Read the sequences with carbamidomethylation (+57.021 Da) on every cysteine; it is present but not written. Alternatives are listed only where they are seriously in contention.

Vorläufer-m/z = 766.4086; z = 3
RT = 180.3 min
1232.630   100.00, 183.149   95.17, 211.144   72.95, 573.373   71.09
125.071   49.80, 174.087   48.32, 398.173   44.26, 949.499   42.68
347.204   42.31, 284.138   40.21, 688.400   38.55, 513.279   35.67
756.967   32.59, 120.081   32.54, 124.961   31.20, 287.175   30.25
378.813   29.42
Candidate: NSPLPLLGCIPWNFDLIATR (fairly confident)
Elemental formula: C106H165N27O28S
Theoretical neutral mass: 2296.2038 Da
Explained intensity: 53%
Bonds covered: 3 of 19
Species: Proteus mirabilis
Measured neutral mass: 2296.204 Da
Ion assignments:
1232.630   100.00 = ?, 183.149   95.17 = internal PL-CO, 211.144   72.95 = internal PL, 573.373   71.09 = y(5)
125.071   49.80 = ?, 174.087   48.32 = a(2), 398.173   44.26 = ?, 949.499   42.68 = ?
347.204   42.31 = y(3), 284.138   40.21 = internal PW, 688.400   38.55 = y(6), 513.279   35.67 = ?
756.967   32.59 = ?, 120.081   32.54 = immonium F, 124.961   31.20 = ?, 287.175   30.25 = ?
378.813   29.42 = ?

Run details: Species in the dataset: Candida albicans and Proteus mirabilis HI4320. Sample conditions: strain: HI4320; medium: KBM cell culture medium; treatment: none (unconditioned medium); time: 5 h. The protease used was trypsin. Data acquired on Q Exactive HF.